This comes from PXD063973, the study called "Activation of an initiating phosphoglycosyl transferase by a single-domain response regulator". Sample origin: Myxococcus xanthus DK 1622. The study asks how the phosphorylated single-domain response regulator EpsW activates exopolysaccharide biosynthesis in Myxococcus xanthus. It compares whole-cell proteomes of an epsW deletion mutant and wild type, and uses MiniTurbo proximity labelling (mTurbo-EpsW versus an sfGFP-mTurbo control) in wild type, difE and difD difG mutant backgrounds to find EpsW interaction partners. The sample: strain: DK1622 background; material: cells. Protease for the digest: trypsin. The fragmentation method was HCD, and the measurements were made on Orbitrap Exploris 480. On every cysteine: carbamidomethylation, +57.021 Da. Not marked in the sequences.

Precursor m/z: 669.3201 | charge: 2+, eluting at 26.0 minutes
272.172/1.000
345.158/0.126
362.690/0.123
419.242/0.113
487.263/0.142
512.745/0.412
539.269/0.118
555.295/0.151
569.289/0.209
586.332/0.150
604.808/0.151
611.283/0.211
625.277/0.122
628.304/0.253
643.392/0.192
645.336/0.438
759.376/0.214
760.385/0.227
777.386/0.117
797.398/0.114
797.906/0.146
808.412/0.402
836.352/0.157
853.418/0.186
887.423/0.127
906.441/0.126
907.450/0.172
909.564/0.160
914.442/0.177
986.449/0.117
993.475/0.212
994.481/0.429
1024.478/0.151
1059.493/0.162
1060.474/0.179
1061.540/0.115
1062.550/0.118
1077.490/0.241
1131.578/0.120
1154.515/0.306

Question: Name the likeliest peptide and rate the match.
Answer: ALCSFNPEFRP [confident, 99%]

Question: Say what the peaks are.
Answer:
- y(2), 272.172
- b(3), 345.158
- y(3), 419.242
- y(10)-17^2, 625.277
- y(5)-17, 628.304
- y(5), 645.336
- y(6), 759.376
- y(7), 906.441
- y(8), 993.475

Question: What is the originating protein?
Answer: Small ribosomal subunit protein uS9 (rpsI, Q1DAU4), residues 89 to 99.

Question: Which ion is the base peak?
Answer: m/z 272.172 represents y(2), namely the last 2 residues (RP), charge 1+.

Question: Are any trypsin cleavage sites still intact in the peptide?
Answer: None present.